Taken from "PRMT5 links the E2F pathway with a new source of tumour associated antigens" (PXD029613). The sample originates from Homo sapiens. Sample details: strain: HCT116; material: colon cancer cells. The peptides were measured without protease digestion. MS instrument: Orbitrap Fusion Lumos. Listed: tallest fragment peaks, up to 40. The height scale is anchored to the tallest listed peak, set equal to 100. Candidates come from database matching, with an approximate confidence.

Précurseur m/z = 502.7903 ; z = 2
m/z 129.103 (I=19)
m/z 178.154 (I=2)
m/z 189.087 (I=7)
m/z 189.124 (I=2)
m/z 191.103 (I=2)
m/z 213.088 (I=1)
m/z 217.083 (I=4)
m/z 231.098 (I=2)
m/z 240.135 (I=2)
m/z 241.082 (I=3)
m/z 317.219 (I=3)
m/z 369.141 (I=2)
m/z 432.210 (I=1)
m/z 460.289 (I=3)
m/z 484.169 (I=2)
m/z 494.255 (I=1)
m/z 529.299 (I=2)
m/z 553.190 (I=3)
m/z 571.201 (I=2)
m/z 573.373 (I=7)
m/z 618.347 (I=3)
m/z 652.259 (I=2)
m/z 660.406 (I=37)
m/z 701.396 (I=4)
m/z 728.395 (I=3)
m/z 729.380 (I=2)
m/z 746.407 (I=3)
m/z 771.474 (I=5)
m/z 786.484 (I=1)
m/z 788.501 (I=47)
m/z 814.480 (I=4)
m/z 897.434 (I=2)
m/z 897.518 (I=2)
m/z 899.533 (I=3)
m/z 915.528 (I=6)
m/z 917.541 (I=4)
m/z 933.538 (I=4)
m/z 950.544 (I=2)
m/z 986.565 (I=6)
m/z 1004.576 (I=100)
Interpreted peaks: {"a2": 189.087, "y2": 191.103, "b2": 217.083, "b4": 432.210, "y4": 460.289, "y5": 573.373, "y6": 660.406, "b6": 701.396, "y7-NH3": 771.474, "a7": 786.484, "y7": 788.501, "b7": 814.480, "b8-H2O": 897.518, "y8-H2O": 899.533, "b8": 915.528, "y8": 917.541, "parent": 1004.576}
Best match: SEKSIRITA
Estimated confidence: 99%
Competing matches: -
Modified residues: none
Elemental formula: C42H77N13O15
Calculated mass: 1003.5662 Da
Mass error: -0.2 ppm
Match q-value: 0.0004
Protein: Ran-binding protein 3 (RANBP3, Q9H6Z4)
Organism: Homo sapiens
Measured neutral mass: 1003.566 Da